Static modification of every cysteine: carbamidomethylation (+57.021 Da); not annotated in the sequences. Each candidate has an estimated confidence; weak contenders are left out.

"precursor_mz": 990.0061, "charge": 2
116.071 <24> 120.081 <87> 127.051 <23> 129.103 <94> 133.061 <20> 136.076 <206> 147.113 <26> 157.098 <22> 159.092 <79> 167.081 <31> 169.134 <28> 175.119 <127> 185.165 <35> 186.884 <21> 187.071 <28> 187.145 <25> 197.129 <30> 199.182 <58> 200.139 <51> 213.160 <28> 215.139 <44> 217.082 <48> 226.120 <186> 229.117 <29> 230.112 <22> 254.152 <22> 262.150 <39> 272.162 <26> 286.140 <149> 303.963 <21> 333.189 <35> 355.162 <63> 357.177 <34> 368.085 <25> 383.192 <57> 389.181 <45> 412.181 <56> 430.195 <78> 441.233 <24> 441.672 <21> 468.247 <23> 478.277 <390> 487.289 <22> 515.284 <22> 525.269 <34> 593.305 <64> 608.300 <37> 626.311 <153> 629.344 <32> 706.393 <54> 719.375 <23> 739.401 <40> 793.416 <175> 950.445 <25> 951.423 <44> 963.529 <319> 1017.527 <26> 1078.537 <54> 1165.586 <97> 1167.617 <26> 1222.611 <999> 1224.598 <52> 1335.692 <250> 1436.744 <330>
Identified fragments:
  120.081 immonium F
  127.051 b2-H2O
  129.103 internal-GV-CO
  157.098 internal-GV
  175.119 y1
  187.071 internal-EG
  187.145 internal-IT-CO
  197.129 internal-IT-H2O
  215.139 internal-IT
  226.120 b3-H2O
  229.117 internal-VE
  254.152 internal-GIT-H2O
  272.162 internal-GIT
  286.140 internal-VEG
  355.162 b4-H2O
  412.181 b5-H2O
  430.195 b5
  478.277 y4
  525.269 b6-H2O
  593.305 y5
  626.311 b7-H2O
  706.393 y6
  739.401 b8-H2O
  793.416 y7
  963.529 y9
  1165.586 y11
  1222.611 y12
  1335.692 y13
  1436.744 y14
Peptide matches:
1. GSVEGITLGSDGLSIDFGVR [0.99]
Elemental formula: C85H139N23O31; Intensity explained: 75%; Bonds covered: 11 of 19; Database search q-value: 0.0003; From protein: Flagellar attachment zone protein 1 conserved domain-containing protein (1F7.250, Q586D0); Species: Trypanosoma brucei; Stretches of unproven order: G1-G5, S10-D11, G12-L13, F17-V19

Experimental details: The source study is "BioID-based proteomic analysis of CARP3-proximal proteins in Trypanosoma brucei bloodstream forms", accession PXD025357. Species sampled: Trypanosoma brucei. Protease for the digest: trypsin. The mass spectrometer was Q Exactive. These are deconvoluted peaks, so an ion of higher charge, the precursor included, can appear at its 1+ m/z.